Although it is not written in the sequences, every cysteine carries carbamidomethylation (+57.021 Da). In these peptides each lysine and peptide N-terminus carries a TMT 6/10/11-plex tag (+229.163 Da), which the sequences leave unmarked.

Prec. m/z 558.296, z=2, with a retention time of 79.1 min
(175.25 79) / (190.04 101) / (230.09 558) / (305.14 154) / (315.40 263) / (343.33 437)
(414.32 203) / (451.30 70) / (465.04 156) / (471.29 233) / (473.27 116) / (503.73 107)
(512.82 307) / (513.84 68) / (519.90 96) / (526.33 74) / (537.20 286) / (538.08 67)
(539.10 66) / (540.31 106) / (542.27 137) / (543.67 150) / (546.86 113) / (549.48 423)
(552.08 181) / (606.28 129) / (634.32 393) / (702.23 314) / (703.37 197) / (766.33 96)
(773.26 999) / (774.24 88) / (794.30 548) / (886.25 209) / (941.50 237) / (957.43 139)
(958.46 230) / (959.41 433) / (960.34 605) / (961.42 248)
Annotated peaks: 175.25 y1 | 305.14 y2-NH3 | 315.40 a1 | 343.33 b1 | 414.32 b2 | 471.29 b3 | 549.48 precursor-H2O^2 | 634.32 b4 | 702.23 y5 | 766.33 a5 | 773.26 y6 | 774.24 y6+i | 794.30 b5 | 941.50 b6
Top hit: IAGYCFR, probability 99%
Modified residues: only the fixed ones
Share of listed intensity explained: 47%
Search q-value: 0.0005
Protein match: Small ribosomal subunit protein uS2 (PAPYR_6278, A0ABQ8UFG5)
Position in protein: 60-66
Species: Paratrimastix pyriformis
Order taken from the database: none

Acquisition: The sample was obtained from Paratrimastix pyriformis. The peptides come from proteins digested with trypsin. MS2 spectra: CID, acquired on Orbitrap Fusion. Expect fragment mass errors of up to 0.5 m/z.